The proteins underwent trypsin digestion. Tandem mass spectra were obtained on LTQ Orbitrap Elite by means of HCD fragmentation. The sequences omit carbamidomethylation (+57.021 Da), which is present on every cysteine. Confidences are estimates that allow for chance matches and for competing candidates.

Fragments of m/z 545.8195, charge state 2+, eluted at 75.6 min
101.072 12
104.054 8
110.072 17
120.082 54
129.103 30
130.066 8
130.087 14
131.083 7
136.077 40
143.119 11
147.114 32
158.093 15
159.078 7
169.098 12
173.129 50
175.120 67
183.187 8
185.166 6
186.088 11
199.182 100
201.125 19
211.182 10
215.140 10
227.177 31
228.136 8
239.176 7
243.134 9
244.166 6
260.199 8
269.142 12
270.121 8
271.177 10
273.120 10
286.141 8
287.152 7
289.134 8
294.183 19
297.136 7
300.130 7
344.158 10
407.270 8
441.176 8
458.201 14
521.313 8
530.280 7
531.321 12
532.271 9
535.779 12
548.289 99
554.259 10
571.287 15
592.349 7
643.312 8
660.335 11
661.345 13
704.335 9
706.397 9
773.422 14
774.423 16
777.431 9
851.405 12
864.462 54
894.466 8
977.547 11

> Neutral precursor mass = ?
1089.624 Da, from (m/z − 1.00728) × 2.

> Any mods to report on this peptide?
None.

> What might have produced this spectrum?
* ILSANANIFK 99%

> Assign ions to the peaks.
imm(F) (120.082), y1-H2O (129.103), y1-NH3 (130.087), y1 (147.114), a2 (199.182), b2 (227.177), int. SAN (273.120), y2 (294.183), int. NAN (300.130), int. SANA (344.158), y3 (407.270), y4 (521.313), y5 (592.349), y6 (706.397), y7 (777.431), y8 (864.462), y9 (977.547)

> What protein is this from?
Small ribosomal subunit protein mS29 (CAALFM_C602370CA, A0A1D8PPW1), residues 235 to 244.

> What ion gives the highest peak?
Ion a2 is the peak at m/z 199.182: the first 2 residues (IL), charge 1+, minus CO.